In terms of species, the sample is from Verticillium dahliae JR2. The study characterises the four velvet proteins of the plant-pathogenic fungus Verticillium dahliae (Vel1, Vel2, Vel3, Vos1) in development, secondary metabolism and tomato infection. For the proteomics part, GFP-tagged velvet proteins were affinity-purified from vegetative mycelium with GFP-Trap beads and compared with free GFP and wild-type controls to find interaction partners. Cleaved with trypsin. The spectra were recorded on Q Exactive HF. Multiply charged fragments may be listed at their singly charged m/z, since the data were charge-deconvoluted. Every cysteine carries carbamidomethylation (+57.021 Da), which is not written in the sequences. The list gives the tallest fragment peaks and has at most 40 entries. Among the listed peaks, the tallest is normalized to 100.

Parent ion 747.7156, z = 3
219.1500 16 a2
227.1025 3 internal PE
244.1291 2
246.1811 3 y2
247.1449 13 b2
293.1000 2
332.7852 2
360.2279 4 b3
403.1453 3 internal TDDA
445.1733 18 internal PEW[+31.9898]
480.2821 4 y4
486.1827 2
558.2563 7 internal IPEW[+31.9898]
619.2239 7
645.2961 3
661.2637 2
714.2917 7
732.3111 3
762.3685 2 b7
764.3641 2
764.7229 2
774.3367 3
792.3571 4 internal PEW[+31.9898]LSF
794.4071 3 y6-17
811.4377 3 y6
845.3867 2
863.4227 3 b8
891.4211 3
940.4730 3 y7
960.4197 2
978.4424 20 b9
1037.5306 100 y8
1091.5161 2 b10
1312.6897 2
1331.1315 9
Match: VFITDDATDLIPEW[+31.9898]LSFVK (0.90)
PTMs: dioxidation on W14
Molecular formula: C105H157N21O33
Calculated monoisotopic mass: 2240.1253 Da
Matched intensity: 79%
Observed mass: 2240.125 Da